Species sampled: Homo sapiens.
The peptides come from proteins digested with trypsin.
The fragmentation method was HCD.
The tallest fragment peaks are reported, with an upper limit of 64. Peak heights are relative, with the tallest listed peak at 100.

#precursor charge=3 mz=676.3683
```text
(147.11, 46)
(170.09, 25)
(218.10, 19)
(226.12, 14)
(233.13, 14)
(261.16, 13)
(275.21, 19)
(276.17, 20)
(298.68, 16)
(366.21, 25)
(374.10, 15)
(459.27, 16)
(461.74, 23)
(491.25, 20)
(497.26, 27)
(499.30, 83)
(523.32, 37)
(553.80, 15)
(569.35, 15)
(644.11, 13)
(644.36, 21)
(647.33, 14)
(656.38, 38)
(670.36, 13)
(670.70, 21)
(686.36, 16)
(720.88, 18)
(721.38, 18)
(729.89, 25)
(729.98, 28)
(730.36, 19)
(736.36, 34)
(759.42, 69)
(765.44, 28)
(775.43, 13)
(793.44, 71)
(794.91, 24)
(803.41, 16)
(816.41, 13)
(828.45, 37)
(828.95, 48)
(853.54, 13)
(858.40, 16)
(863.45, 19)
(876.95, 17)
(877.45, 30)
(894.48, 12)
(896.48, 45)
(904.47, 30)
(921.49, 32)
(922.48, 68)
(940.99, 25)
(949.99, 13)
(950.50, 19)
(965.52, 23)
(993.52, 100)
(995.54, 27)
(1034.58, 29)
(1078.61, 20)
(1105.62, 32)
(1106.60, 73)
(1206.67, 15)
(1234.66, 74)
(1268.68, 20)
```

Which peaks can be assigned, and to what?
147.11 [y1]; 275.21 [y2]; 569.35 [y4]; 656.38 [y5]; 793.44 [y6]; 921.49 [y7]; 1034.58 [y8]; 1105.62 [y9]; 1268.68 [y10]; 499.30 [b4]; 298.68 [b5²⁺]; 759.42 [b6]; 922.48 [b7]; 461.74 [b7²⁺]; 993.52 [b8]; 497.26 [b8²⁺]; 1106.60 [b9]; 553.80 [b9²⁺]; 1234.66 [b10]; 686.36 [b11²⁺]; 803.41 [b13²⁺]; 876.95 [b14²⁺]; 940.99 [b15²⁺]; 775.43 [y6-H2O]; 904.47 [b7-H2O]; 720.88 [b12-H2O²⁺]; 894.48 [a7]; 965.52 [a8]; 1078.61 [a9]; 670.36 [prec-H2O³⁺]; 670.70 [prec-NH3³⁺]; 226.12 [int. QP]; 276.17 [int. FK]; 721.38 [b12-H2O²⁺ iso1]; 877.45 [b14²⁺ iso1]

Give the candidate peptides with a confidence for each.
TRIQPYYALQHSFFKK (confidence 99%)

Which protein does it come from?
Dual specificity tyrosine-phosphorylation-regulated kinase 1A (DYRK1A, Q13627), residues 466 to 481.

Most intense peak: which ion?
m/z 993.52 corresponds to b8, i.e. the first 8 residues (TRIQPYYA), charge 1+.